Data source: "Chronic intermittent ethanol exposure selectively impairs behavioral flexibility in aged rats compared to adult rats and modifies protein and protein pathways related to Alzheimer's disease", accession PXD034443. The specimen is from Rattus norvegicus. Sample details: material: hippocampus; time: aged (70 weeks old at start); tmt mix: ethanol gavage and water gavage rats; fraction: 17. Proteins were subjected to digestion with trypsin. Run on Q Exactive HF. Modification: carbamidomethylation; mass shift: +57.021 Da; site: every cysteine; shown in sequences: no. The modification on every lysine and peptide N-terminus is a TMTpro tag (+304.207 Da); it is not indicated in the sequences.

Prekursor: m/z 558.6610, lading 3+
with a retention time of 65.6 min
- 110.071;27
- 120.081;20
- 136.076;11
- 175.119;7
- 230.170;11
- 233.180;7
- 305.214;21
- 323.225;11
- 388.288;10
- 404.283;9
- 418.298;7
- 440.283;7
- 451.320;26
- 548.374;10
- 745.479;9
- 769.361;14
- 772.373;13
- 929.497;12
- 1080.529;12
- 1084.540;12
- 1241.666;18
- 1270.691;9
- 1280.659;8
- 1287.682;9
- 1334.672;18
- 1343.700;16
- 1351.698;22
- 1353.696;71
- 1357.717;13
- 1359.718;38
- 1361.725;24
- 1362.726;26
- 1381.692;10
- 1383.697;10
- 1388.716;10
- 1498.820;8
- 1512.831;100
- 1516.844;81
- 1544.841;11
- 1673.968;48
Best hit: no reliable match